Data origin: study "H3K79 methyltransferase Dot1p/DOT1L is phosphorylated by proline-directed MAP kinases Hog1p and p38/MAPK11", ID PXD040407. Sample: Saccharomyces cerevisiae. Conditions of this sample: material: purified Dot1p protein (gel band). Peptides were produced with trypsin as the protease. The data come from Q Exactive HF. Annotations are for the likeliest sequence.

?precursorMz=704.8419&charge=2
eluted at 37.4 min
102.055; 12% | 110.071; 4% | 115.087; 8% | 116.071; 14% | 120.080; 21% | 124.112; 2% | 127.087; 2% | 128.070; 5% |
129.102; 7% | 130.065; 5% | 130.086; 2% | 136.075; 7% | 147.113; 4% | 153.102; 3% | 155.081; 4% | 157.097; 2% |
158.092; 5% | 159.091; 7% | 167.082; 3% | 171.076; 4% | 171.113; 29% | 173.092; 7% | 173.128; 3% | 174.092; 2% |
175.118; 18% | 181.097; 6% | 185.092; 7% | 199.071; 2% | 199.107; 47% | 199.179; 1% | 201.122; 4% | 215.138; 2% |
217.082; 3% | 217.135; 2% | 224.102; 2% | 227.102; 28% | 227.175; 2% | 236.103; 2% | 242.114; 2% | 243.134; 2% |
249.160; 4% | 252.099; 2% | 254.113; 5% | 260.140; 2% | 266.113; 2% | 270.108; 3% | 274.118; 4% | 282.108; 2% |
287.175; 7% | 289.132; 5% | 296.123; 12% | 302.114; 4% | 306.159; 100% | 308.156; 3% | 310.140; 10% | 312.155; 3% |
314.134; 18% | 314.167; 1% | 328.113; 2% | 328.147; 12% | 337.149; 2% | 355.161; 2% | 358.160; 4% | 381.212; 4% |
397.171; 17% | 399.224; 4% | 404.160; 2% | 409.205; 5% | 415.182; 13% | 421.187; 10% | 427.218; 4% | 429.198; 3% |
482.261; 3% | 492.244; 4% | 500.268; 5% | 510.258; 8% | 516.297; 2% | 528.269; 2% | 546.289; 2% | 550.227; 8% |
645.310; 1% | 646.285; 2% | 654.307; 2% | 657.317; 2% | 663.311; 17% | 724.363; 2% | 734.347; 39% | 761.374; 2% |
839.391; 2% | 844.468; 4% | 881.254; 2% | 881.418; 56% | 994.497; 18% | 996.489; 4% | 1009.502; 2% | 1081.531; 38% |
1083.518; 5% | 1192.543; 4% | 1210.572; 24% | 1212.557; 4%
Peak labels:
m/z 175.12: y1 +R
m/z 306.16: y2 +M
m/z 421.19: y3 +D
m/z 550.23: y4 +E
m/z 663.31: y5 +L
m/z 734.35: y6 +A
m/z 881.42: y7 +F
m/z 994.50: y8 +L
m/z 1081.53: y9 +S
m/z 1210.57: y10 +E
m/z 199.11: b2 +TP
m/z 328.15: b3 +E
m/z 415.18: b4 +S
m/z 528.27: b5 +L
m/z 158.09: y1-NH3
m/z 289.13: y2-NH3
m/z 404.16: y3-NH3
m/z 646.29: y5-NH3
m/z 181.10: b2-H2O
m/z 310.14: b3-H2O
m/z 397.17: b4-H2O
m/z 510.26: b5-H2O
m/z 657.32: b6-H2O
m/z 171.11: a2
m/z 500.27: a5
m/z 173.13: internal SL-CO
m/z 199.07: internal ES-H2O
m/z 201.12: internal SL
m/z 215.14: internal LE-CO
m/z 217.08: internal ES
m/z 227.10: internal PE
m/z 243.13: internal LE
m/z 296.12: internal PES-H2O
m/z 314.13: internal PES
m/z 358.16: internal LED
m/z 427.22: internal PESL
m/z 429.20: internal ALED
m/z 102.06: E immonium
m/z 120.08: F immonium
Peptide candidates:
* TPESLFALEDMR: 99%
Calculated mass: 1407.6704 Da; Precursor error: -0.8 ppm; Intensity explained: 74%; Backbone bonds with an ion: 10 of 11; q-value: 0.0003; Source protein: Myosin-3 (MYO3, P36006); Protein positions: 703-714; Taxon: Saccharomyces cerevisiae; Order not fixed by the main ion series: T1-P2